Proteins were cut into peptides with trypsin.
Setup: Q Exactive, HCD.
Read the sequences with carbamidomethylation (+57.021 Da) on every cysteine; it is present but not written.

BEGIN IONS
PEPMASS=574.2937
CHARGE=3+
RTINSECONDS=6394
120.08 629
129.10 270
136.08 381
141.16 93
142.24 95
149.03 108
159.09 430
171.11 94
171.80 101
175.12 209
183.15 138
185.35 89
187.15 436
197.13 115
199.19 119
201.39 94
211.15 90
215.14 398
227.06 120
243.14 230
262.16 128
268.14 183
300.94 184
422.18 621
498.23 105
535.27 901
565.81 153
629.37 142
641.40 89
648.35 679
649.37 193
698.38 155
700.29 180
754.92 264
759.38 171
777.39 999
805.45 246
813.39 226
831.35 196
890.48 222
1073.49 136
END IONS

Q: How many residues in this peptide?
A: 15 residues.

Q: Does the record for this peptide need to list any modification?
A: Modifications to report: none.

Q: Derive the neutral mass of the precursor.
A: The neutral mass is 1719.859 Da, from (m/z − 1.00728) × 3.

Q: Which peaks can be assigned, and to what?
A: b2 at 171.11, y1 at 175.12, y2 at 262.16, y4^2+ at 268.14, y3 at 422.18, b5-18 at 498.23, y4 at 535.27, y5 at 648.35, b7-18 at 700.29, y6-18 at 759.38, y6 at 777.39, y7 at 890.48, b10 at 1073.49

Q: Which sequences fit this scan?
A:
1. LGTDEDSLIEIICSR - 99%

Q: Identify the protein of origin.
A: Annexin A2 (ANXA2, P07355), residues 121 to 135; number of other genes with the same peptide: 1.